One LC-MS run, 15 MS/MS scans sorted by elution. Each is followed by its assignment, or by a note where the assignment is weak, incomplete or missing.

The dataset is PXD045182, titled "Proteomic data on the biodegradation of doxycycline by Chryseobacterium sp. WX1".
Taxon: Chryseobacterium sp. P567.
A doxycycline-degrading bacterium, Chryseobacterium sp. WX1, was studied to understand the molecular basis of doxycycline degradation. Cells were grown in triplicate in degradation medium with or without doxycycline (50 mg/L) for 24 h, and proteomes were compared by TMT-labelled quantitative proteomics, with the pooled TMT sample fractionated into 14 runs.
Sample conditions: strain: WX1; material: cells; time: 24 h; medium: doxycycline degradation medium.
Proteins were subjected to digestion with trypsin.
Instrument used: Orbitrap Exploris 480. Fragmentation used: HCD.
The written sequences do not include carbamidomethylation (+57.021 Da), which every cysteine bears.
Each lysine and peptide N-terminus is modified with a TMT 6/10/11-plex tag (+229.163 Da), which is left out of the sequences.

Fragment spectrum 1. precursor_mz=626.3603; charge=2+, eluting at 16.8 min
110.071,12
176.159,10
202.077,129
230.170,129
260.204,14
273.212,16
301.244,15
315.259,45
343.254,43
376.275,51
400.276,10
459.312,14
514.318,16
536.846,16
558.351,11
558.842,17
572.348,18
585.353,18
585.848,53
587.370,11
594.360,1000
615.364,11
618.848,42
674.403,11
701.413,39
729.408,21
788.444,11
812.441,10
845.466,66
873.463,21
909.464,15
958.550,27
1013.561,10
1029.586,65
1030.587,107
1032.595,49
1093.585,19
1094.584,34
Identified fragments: [(376.28, "y1"), (909.46, "y6"), (343.25, "b1"), (400.28, "b2"), (514.32, "b3"), (615.36, "b4"), (729.41, "b5"), (459.31, "y2-CH4SO"), (674.40, "y4-CH4SO"), (788.44, "y5-CH4SO"), (845.47, "y6-CH4SO"), (812.44, "b6-CH4SO"), (315.26, "a1"), (587.37, "a4"), (701.41, "a5"), (594.36, "prec-CH4SO^2"), (230.17, "cleaved tag")]
Proposed peptide: IGNTNM[Oxidation]K
How sure: 90%
Calculated monoisotopic mass: 1250.7059 Da
Bond coverage: 6 of 6

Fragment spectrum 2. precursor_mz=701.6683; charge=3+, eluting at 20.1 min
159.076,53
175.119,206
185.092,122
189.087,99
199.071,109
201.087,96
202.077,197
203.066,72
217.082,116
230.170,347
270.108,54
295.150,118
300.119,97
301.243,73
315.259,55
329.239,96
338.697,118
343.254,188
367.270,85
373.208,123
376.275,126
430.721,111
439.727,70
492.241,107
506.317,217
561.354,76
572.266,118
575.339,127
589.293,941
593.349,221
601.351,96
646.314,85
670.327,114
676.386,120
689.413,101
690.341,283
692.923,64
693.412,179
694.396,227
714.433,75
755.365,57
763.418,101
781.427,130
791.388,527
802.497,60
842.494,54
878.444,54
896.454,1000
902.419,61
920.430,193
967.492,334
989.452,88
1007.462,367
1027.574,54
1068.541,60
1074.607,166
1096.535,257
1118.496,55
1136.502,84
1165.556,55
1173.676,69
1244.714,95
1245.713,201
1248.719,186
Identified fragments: [(175.12, "y1"), (492.24, "y4"), (589.29, "y5"), (295.15, "y5^2"), (690.34, "y6"), (791.39, "y7"), (920.43, "y8"), (1007.46, "y9"), (1136.50, "y10"), (343.25, "b1"), (506.32, "b2"), (593.35, "b3"), (694.40, "b4"), (781.43, "b5"), (896.45, "b6"), (967.49, "b7"), (1096.54, "b8"), (572.27, "y5-NH3"), (902.42, "y8-H2O"), (989.45, "y9-H2O"), (1118.50, "y10-H2O"), (575.34, "b3-H2O"), (676.39, "b4-H2O"), (763.42, "b5-H2O"), (878.44, "b6-H2O"), (1165.56, "b9-H2O"), (315.26, "a1"), (1068.54, "a8"), (185.09, "internal PS"), (189.09, "internal ST"), (199.07, "internal ES-H2O"), (201.09, "internal AE"), (203.07, "internal SD"), (217.08, "internal ES"), (230.17, "cleaved tag")]
Proposed peptide: IYSTSDAESETTPSTER
How sure: 99%
Calculated monoisotopic mass: 2101.9854 Da
Bond coverage: 14 of 16

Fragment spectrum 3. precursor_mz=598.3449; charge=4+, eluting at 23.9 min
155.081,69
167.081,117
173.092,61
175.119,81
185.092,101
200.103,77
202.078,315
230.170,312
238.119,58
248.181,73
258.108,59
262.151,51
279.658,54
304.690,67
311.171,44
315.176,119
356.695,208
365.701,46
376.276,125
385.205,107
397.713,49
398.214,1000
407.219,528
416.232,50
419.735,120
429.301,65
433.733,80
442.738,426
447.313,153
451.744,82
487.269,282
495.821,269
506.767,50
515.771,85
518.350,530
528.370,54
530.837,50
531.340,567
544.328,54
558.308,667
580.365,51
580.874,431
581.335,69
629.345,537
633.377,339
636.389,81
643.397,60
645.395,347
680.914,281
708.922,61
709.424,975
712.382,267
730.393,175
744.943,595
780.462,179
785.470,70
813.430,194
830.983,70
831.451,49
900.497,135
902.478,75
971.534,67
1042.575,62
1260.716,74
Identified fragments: [(376.28, "y1"), (447.31, "y2"), (518.35, "y3"), (633.38, "y4"), (495.82, "y5^2"), (531.34, "y6^2"), (580.87, "y7^2"), (645.40, "y8^2"), (680.91, "y9^2"), (709.42, "y10^2"), (744.94, "y11^2"), (780.46, "y12^2"), (830.98, "y13^2"), (416.23, "b2"), (487.27, "b3"), (558.31, "b4"), (629.35, "b5"), (730.39, "b6"), (902.48, "b8"), (429.30, "y2-H2O"), (636.39, "y8-H2O^2"), (712.38, "b6-H2O"), (813.43, "b7-H2O"), (155.08, "internal AT-H2O"), (173.09, "internal AT"), (200.10, "internal AAG"), (258.11, "internal GAE"), (528.37, "internal VAK"), (544.33, "internal AKD"), (643.40, "internal VAKD"), (230.17, "cleaved tag")]
Proposed peptide: DAAAATTAAGAEVAKDAAK
How sure: 99%
Calculated monoisotopic mass: 2389.3421 Da
Bond coverage: 17 of 18

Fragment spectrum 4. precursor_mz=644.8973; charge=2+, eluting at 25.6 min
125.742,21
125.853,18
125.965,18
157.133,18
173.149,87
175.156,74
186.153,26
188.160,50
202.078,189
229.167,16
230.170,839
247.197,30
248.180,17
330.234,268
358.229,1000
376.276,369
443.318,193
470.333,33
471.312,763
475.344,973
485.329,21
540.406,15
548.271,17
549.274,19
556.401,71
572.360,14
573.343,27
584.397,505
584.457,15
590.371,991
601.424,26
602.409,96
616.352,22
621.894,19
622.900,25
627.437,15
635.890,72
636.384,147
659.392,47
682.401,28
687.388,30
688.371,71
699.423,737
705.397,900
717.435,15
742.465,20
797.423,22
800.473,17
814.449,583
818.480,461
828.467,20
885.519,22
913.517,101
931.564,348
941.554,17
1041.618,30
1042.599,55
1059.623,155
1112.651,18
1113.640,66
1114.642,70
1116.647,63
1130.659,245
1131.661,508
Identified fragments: [(376.28, "y1"), (818.48, "y5"), (931.56, "y6"), (358.23, "b1"), (471.31, "b2"), (913.52, "b6"), (800.47, "y5-H2O"), (330.23, "a1"), (443.32, "a2"), (572.36, "a3"), (885.52, "a6"), (635.89, "prec-H2O^2"), (636.38, "prec-NH3^2"), (230.17, "cleaved tag")]
Proposed peptide: QIEAEIK
How sure: 40%
Also possible: anything else (60%)

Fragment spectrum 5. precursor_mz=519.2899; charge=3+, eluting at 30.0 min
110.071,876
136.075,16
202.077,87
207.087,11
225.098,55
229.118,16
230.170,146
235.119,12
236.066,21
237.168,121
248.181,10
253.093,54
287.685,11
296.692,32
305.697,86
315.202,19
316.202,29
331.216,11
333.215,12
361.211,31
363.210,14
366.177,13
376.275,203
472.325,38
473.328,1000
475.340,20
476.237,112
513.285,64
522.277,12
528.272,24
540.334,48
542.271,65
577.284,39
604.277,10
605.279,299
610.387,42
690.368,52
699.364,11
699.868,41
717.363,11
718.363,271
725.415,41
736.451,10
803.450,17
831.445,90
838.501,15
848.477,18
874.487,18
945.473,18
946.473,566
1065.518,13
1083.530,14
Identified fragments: [(376.28, "y1"), (473.33, "y2"), (237.17, "y2^2"), (610.39, "y3"), (305.70, "y3^2"), (725.42, "y4"), (363.21, "y4^2"), (838.50, "y5"), (361.21, "b1"), (476.24, "b2"), (605.28, "b3"), (718.36, "b4"), (831.45, "b5"), (946.47, "b6"), (1083.53, "b7"), (542.27, "b7^2"), (1065.52, "b7-H2O"), (333.22, "a1"), (577.28, "a3"), (690.37, "a4"), (803.45, "a5"), (513.29, "prec-H2O^3"), (225.10, "internal DH-CO"), (229.12, "internal LD"), (235.12, "internal HP"), (253.09, "internal DH"), (366.18, "internal LDH"), (110.07, "imm(H)"), (230.17, "cleaved tag")]
Proposed peptide: MDEILDHPK
How sure: 99%
Calculated monoisotopic mass: 1554.8482 Da
Bond coverage: 8 of 8

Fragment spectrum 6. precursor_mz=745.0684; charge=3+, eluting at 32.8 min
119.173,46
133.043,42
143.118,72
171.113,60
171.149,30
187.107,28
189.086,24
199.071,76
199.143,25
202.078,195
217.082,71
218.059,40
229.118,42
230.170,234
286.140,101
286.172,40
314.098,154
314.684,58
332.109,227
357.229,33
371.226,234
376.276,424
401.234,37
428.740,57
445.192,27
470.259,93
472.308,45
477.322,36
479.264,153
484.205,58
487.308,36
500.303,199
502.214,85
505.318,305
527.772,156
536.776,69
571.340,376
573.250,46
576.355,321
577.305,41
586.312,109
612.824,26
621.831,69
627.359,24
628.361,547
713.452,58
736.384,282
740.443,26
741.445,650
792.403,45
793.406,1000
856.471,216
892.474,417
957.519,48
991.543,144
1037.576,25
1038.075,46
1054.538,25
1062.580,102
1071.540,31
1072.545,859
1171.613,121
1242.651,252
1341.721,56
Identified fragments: [(376.28, "y1"), (505.32, "y2"), (576.36, "y3"), (736.38, "y4"), (793.41, "y5"), (892.47, "y6"), (991.54, "y7"), (1062.58, "y8"), (401.23, "b2"), (500.30, "b3"), (571.34, "b4"), (628.36, "b5"), (741.45, "b6"), (856.47, "b7"), (957.52, "b8"), (1072.55, "b9"), (1171.61, "b10"), (1242.65, "b11"), (1341.72, "b12"), (487.31, "y2-H2O"), (1054.54, "b9-H2O"), (472.31, "a3"), (713.45, "a6"), (143.12, "internal VA-CO"), (171.11, "internal VA"), (171.15, "internal VV-CO"), (189.09, "internal DT-CO"), (199.07, "internal DT-H2O"), (199.14, "internal VV"), (217.08, "internal DT"), (218.06, "internal GC"), (229.12, "internal ID"), (286.14, "internal GID"), (314.10, "internal DTD-H2O"), (332.11, "internal DTD"), (445.19, "internal IDTD"), (133.04, "imm(C(cam))"), (230.17, "cleaved tag")]
Proposed peptide: GNVAGIDTDVAVVGCAEK
How sure: 99%
Calculated monoisotopic mass: 2232.1826 Da
Bond coverage: 16 of 17

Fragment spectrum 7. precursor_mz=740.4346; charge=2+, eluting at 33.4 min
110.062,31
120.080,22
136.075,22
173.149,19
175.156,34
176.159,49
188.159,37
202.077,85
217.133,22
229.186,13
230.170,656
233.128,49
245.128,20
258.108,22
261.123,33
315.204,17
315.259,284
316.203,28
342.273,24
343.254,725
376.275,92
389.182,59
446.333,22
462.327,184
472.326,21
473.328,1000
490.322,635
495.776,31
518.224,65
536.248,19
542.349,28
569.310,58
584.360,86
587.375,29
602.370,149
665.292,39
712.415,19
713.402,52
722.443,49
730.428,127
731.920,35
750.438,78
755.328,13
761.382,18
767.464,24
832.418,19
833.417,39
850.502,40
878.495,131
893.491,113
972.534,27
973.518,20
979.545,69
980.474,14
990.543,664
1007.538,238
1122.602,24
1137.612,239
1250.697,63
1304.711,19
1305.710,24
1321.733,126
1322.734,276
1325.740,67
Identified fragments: [(376.28, "y1"), (473.33, "y2"), (602.37, "y3"), (730.43, "y4"), (893.49, "y5"), (990.54, "y6"), (495.78, "y6^2"), (1137.61, "y7"), (569.31, "y7^2"), (343.25, "b1"), (490.32, "b2"), (587.38, "b3"), (750.44, "b4"), (878.50, "b5"), (1007.54, "b6"), (584.36, "y3-H2O"), (712.42, "y4-H2O"), (713.40, "y4-NH3"), (972.53, "y6-H2O"), (973.52, "y6-NH3"), (315.26, "a1"), (462.33, "a2"), (722.44, "a4"), (850.50, "a5"), (979.55, "a6"), (731.92, "prec-NH3^2"), (217.13, "internal FP-CO"), (233.13, "internal PY-CO"), (245.13, "internal FP"), (258.11, "internal QE"), (261.12, "internal PY"), (389.18, "internal PYQ"), (518.22, "internal PYQE"), (536.25, "internal FPYQ"), (120.08, "imm(F)"), (136.08, "imm(Y)"), (230.17, "cleaved tag")]
Proposed peptide: LFPYQEPK
How sure: 99%
Calculated monoisotopic mass: 1478.8539 Da
Bond coverage: 7 of 7

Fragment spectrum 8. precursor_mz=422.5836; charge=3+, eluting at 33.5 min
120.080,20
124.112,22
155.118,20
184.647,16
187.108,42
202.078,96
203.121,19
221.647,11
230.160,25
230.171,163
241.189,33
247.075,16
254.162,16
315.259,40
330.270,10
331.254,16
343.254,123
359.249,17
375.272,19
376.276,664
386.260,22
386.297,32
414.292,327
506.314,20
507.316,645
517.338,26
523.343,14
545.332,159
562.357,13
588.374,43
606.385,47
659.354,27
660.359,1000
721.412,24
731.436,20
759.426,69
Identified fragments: [(376.28, "y1"), (507.32, "y2"), (254.16, "y2^2"), (606.39, "y3"), (721.41, "y4"), (343.25, "b1"), (414.29, "b2"), (545.33, "b3"), (660.36, "b4"), (759.43, "b5"), (359.25, "y1-NH3"), (588.37, "y3-H2O"), (315.26, "a1"), (386.30, "a2"), (517.34, "a3"), (731.44, "a5"), (247.08, "internal MD"), (230.17, "cleaved tag")]
Proposed peptide: LAMDVMK
How sure: 98%
Calculated monoisotopic mass: 1264.7289 Da
Bond coverage: 6 of 6

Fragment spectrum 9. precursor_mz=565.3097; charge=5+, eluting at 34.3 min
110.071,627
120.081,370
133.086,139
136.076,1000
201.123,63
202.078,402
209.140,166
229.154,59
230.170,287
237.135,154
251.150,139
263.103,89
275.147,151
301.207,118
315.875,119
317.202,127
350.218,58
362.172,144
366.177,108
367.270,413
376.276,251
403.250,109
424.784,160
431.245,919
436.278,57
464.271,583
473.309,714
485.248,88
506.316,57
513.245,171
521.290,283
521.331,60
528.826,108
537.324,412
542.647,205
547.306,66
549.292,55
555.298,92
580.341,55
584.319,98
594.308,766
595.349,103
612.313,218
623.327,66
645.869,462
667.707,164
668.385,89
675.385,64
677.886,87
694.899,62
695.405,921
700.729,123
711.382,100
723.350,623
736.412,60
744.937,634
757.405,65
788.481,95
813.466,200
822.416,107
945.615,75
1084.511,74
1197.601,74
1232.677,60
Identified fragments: [(376.28, "y1"), (367.27, "y2^2"), (424.78, "y3^2"), (945.62, "y4"), (473.31, "y4^2"), (315.88, "y4^3"), (595.35, "y6^2"), (645.87, "y7^2"), (695.41, "y8^2"), (744.94, "y9^2"), (813.47, "y10^2"), (542.65, "y10^3"), (580.34, "y11^3"), (667.71, "y13^3"), (700.73, "y14^3"), (317.20, "b1"), (431.25, "b2"), (594.31, "b3"), (723.35, "b4"), (822.42, "b5"), (1084.51, "b7"), (1197.60, "b8"), (528.83, "y5-H2O^2"), (403.25, "a2"), (201.12, "internal VT"), (209.14, "internal HV-CO"), (237.14, "internal HV"), (251.15, "internal IH"), (263.10, "internal FD"), (350.22, "internal IHV"), (362.17, "internal VFD"), (366.18, "internal DIH"), (513.25, "internal FDIH"), (110.07, "imm(H)"), (120.08, "imm(F)"), (136.08, "imm(Y)"), (230.17, "cleaved tag")]
Proposed peptide: SNYEVFDIHVVTDEPDKK
How sure: 99%
Calculated monoisotopic mass: 2821.5107 Da
Bond coverage: 15 of 17

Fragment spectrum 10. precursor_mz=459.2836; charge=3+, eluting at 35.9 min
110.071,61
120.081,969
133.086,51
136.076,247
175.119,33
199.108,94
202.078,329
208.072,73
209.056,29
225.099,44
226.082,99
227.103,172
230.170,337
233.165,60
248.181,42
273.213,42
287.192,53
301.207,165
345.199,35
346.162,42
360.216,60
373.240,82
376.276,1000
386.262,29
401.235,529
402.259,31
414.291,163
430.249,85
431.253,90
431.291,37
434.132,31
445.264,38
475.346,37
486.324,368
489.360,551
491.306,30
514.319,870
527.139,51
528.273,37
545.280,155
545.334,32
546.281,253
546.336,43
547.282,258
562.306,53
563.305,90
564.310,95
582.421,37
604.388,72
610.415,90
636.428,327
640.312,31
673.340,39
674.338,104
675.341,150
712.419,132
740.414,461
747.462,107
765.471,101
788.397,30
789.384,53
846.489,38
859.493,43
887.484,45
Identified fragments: [(376.28, "y1"), (489.36, "y2"), (636.43, "y3"), (765.47, "y4"), (545.33, "y7^2"), (287.19, "b1"), (401.24, "b2"), (514.32, "b3"), (740.41, "b5"), (887.48, "b6"), (747.46, "y4-H2O"), (373.24, "a2"), (486.32, "a3"), (712.42, "a5"), (859.49, "a6"), (199.11, "internal PE-CO"), (227.10, "internal PE"), (120.08, "imm(F)"), (230.17, "cleaved tag")]
Proposed peptide: GNLPEFLK
How sure: 99%
Calculated monoisotopic mass: 1374.8277 Da
Bond coverage: 7 of 7

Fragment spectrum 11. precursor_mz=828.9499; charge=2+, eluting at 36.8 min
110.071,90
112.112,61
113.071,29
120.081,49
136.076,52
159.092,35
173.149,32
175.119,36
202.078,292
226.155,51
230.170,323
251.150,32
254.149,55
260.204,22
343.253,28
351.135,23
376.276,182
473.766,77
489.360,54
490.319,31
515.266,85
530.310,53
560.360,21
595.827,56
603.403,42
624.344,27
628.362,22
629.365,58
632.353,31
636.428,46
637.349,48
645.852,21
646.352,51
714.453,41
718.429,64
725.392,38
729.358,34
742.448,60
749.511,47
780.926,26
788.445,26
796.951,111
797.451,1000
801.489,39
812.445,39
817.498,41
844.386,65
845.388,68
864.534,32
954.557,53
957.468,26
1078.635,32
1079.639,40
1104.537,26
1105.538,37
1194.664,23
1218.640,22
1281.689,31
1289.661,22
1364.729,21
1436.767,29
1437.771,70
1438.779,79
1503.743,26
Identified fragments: [(376.28, "y1"), (489.36, "y2"), (636.43, "y3"), (749.51, "y4"), (864.53, "y5"), (1078.64, "y7"), (515.27, "b3-CH4SO"), (729.36, "b5-CH4SO"), (844.39, "b6-CH4SO"), (957.47, "b7-CH4SO"), (1104.54, "b8-CH4SO"), (796.95, "prec-CH4SO^2"), (120.08, "imm(F)"), (230.17, "cleaved tag"), (845.39, "b6-CH4SO iso1"), (1079.64, "y7 iso1")]
Proposed peptide: M[Oxidation]SDVDDIFLK
How sure: 90%
Calculated monoisotopic mass: 1655.8846 Da
Bond coverage: 6 of 9

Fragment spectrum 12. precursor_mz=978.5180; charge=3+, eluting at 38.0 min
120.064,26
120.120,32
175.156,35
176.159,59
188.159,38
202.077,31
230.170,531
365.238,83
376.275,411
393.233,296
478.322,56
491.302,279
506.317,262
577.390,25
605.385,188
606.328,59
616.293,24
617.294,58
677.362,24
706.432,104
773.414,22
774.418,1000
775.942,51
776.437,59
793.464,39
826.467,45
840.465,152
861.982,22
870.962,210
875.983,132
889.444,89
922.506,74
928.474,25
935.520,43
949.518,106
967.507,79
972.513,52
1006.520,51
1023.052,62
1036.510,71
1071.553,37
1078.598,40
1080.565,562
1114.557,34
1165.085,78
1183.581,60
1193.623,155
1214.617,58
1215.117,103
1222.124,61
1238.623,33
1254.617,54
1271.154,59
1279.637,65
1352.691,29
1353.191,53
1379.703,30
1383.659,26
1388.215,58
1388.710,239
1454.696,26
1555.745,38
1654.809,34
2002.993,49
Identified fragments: [(376.28, "y1"), (491.30, "y2"), (606.33, "y3"), (677.36, "y4"), (774.42, "y5"), (889.44, "y6"), (1036.51, "y7"), (1183.58, "y8"), (1254.62, "y9"), (1383.66, "y10"), (870.96, "y11^2"), (928.47, "y12^2"), (1006.52, "y14^2"), (1114.56, "y16^2"), (1165.09, "y17^2"), (1214.62, "y18^2"), (1271.15, "y19^2"), (393.23, "b1"), (506.32, "b2"), (605.39, "b3"), (706.43, "b4"), (793.46, "b5"), (922.51, "b6"), (1078.60, "b8"), (1193.62, "b9"), (775.94, "b10^2"), (840.47, "b11^2"), (875.98, "b12^2"), (949.52, "b13^2"), (1023.05, "b14^2"), (1080.57, "b15^2"), (1222.12, "b18^2"), (1279.64, "b19^2"), (1071.55, "b15-H2O^2"), (365.24, "a1"), (478.32, "a2"), (577.39, "a3"), (972.51, "prec-H2O^3"), (230.17, "cleaved tag"), (1215.12, "y18^2 iso1")]
Proposed peptide: YIVTSEGVDKEAFFDPADDK
How sure: 99%
Calculated monoisotopic mass: 2932.5315 Da
Bond coverage: 18 of 19

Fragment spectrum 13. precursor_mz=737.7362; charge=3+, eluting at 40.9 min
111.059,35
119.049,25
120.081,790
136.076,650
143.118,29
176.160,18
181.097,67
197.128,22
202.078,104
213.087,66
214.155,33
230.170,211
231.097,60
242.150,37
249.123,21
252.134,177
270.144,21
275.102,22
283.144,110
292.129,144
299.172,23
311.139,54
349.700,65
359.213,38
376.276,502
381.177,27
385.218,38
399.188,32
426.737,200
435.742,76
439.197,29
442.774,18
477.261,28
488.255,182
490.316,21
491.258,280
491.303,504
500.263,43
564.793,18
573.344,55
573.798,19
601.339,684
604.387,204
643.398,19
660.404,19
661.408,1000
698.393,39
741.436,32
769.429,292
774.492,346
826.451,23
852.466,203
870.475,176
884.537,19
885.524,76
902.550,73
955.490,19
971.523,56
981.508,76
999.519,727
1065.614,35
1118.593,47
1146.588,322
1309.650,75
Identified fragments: [(376.28, "y1"), (491.30, "y2"), (604.39, "y3"), (661.41, "y4"), (774.49, "y5"), (902.55, "y6"), (1065.61, "y7"), (359.21, "b1"), (488.26, "b2"), (601.34, "b3"), (698.39, "b4"), (769.43, "b5"), (870.48, "b6"), (999.52, "b7"), (1146.59, "b8"), (1309.65, "b9"), (643.40, "y4-H2O"), (884.54, "y6-H2O"), (885.52, "y6-NH3"), (442.77, "y6-H2O^2"), (852.47, "b6-H2O"), (981.51, "b7-H2O"), (573.34, "a3"), (741.44, "a5"), (971.52, "a7"), (1118.59, "a8"), (213.09, "internal TE-H2O"), (214.16, "internal QL-CO"), (231.10, "internal TE"), (242.15, "internal QL"), (252.13, "internal PAT-H2O"), (270.14, "internal PAT"), (283.14, "internal FY-CO"), (292.13, "internal YQ"), (299.17, "internal QLG"), (311.14, "internal FY"), (399.19, "internal PATE"), (439.20, "internal FYQ"), (120.08, "imm(F)"), (136.08, "imm(Y)"), (230.17, "cleaved tag")]
Proposed peptide: EELPATEFYQLGIDK
How sure: 99%
Calculated monoisotopic mass: 2210.1876 Da
Bond coverage: 14 of 14

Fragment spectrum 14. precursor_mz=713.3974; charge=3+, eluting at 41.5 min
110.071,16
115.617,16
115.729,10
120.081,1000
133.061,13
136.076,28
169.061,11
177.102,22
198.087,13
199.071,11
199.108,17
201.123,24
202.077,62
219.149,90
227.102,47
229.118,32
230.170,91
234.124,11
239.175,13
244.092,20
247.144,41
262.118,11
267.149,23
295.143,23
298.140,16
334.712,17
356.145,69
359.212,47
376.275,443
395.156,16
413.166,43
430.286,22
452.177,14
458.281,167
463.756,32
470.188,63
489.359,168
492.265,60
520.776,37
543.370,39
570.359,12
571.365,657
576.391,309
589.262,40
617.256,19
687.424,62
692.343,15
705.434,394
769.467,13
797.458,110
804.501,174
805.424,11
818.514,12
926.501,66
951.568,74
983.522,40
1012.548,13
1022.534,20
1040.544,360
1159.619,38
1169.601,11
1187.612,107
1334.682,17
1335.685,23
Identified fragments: [(376.28, "y1"), (489.36, "y2"), (576.39, "y3"), (705.43, "y4"), (804.50, "y5"), (951.57, "y6"), (359.21, "b1"), (458.28, "b2"), (571.37, "b3"), (797.46, "b5"), (926.50, "b6"), (983.52, "b7"), (1040.54, "b8"), (1187.61, "b9"), (1334.68, "b10"), (687.42, "y4-H2O"), (1022.53, "b8-H2O"), (1169.60, "b9-H2O"), (430.29, "a2"), (543.37, "a3"), (769.47, "a5"), (1012.55, "a8"), (1159.62, "a9"), (199.11, "internal PE-CO"), (201.12, "internal SI"), (219.15, "internal FV-CO"), (227.10, "internal PE"), (229.12, "internal VE"), (244.09, "internal EGG"), (247.14, "internal FV"), (262.12, "internal GGF"), (267.15, "internal FF-CO"), (295.14, "internal FF"), (356.15, "internal PEE"), (413.17, "internal PEEG"), (470.19, "internal PEEGG"), (617.26, "internal PEEGGF"), (120.08, "imm(F)"), (230.17, "cleaved tag"), (1335.69, "b10 iso1")]
Proposed peptide: EVIPEEGGFFVESIK
How sure: 99%
Calculated monoisotopic mass: 2137.1713 Da
Bond coverage: 13 of 14

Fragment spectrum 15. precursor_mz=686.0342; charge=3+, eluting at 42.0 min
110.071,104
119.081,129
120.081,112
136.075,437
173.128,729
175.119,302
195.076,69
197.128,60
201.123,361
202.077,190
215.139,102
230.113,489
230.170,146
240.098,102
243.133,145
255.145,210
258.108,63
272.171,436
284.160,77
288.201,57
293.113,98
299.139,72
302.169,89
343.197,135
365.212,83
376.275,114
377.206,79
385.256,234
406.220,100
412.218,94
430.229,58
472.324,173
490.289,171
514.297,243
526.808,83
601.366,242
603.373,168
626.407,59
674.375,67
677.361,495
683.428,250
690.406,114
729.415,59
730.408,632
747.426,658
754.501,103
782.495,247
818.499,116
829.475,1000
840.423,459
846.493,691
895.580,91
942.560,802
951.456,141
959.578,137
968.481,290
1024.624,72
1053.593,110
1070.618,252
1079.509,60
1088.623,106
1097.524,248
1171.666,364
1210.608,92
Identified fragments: [(175.12, "y1"), (272.17, "y2"), (385.26, "y3"), (514.30, "y4"), (677.36, "y5"), (840.42, "y6"), (968.48, "y7"), (1097.52, "y8"), (1210.61, "y9"), (377.21, "b1"), (490.29, "b2"), (603.37, "b3"), (690.41, "b4"), (747.43, "b5"), (846.49, "b6"), (959.58, "b7"), (1088.62, "b8"), (255.15, "y2-NH3"), (951.46, "y7-NH3"), (1079.51, "y8-H2O"), (626.41, "b4-CH4SO"), (683.43, "b5-CH4SO"), (729.42, "b5-H2O"), (782.50, "b6-CH4SO"), (895.58, "b7-CH4SO"), (1024.62, "b8-CH4SO"), (1070.62, "b8-H2O"), (818.50, "a6"), (173.13, "internal LS-CO"), (201.12, "internal LS"), (215.14, "internal LE-CO"), (230.11, "internal EQ-CO"), (240.10, "internal EQ-H2O"), (243.13, "internal LE"), (258.11, "internal EQ"), (293.11, "internal YE"), (136.08, "imm(Y)"), (230.17, "cleaved tag")]
Proposed peptide: M[Oxidation]ILSGVLEQYYEIPR
How sure: 99%
Calculated monoisotopic mass: 2055.0914 Da
Bond coverage: 14 of 14